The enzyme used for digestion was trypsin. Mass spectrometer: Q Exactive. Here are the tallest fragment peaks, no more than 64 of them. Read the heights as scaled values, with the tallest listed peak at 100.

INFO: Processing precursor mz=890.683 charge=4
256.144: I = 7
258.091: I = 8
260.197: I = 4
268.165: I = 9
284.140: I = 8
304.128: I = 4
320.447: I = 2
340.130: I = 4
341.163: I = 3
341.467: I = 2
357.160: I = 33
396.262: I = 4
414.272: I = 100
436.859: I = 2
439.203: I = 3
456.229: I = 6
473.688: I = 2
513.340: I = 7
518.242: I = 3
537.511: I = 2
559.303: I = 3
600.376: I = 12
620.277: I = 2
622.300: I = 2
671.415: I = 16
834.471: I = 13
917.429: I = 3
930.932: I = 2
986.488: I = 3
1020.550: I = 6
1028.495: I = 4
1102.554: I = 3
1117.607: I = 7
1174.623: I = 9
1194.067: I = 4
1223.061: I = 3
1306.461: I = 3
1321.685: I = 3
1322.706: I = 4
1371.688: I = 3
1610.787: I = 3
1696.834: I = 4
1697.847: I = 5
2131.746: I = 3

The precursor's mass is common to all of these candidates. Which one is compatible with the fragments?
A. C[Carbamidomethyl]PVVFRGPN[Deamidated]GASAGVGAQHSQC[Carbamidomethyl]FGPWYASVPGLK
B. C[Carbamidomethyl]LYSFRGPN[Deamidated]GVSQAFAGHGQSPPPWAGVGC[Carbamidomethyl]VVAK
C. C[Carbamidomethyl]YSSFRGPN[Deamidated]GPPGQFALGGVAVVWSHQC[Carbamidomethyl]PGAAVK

Answer: A
Matches (b and y ions) = 19 for A, 0 for B and 0 for C.

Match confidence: 0.90
Identified fragments:
- 256.144: PW-CO internal
- 258.091: b2
- 260.197: y2
- 268.165: PGL internal
- 284.140: PW internal
- 341.163: GPW internal
- 357.160: b3
- 396.262: y4-H2O
- 414.272: y4
- 456.229: b4
- 513.340: y5
- 518.242: PWYA internal
- 559.303: y10^2
- 600.376: y6
- 622.300: b12^2
- 671.415: y7
- 834.471: y8
- 917.429: y16^2
- 986.488: y29^3
- 1020.550: y9
- 1028.495: b9
- 1117.607: y10
- 1174.623: y11
- 1194.067: y23-NH3^2
- 1321.685: y12
- 1696.834: y15
- 1697.847: y15 13C